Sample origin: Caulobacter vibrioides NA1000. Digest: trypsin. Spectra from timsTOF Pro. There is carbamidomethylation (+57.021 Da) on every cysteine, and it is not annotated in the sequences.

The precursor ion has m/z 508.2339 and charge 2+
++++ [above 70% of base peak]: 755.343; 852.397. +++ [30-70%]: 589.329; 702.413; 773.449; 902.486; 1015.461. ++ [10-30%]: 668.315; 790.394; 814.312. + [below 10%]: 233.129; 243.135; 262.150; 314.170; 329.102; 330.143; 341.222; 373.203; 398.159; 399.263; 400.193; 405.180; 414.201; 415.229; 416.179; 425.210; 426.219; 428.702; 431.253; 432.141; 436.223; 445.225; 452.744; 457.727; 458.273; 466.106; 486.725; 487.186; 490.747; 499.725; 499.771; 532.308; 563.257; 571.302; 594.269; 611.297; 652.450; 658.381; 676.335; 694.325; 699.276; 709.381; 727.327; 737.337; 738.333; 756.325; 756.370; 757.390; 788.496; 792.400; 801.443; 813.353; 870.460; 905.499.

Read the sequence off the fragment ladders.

The precursor sits at m/z 508.2339 with charge 2+, so the neutral mass is 1014.453 Da.

y series (read from the C-terminus; start 19.018, water plus a proton):
y2 262.150: +243.132 = a gap that fits D + K, or R + S (order open)
y3 425.210: +163.060 = Y
y4 611.297: +186.087 = W
y5 668.315: +57.018 = G
y6 755.343: +87.028 = S
y7 852.397: +97.054 = P
From the last y ion to the whole peptide (MH+): 163.06 = Y

So far the sequence reads YPSGWY[243.132], with masses in place of the unread parts.

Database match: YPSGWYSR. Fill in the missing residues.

243.132: SR, 243.133 by calculation
Total: 1014.456 Da calculated, 1014.453 Da from the precursor.

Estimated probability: 99%
Marked peaks:
* 233.13 = a2
* 262.15 = y2
* 330.14 = b3-H2O
* 405.18 = b4
* 425.21 = y3
* 499.73 = p-NH3^2
* 594.27 = y4-NH3
* 611.30 = y4
* 668.32 = y5
* 737.34 = y6-H2O
* 738.33 = y6-NH3
* 755.34 = y6
* 852.40 = y7
* 1015.46 = p
Likely interfering peptide: IEALGTGGGIK [z=2] - b2 243.14, b3 314.17, y6 532.31, y7 589.33, y8 702.41, y9 773.45, y10 902.49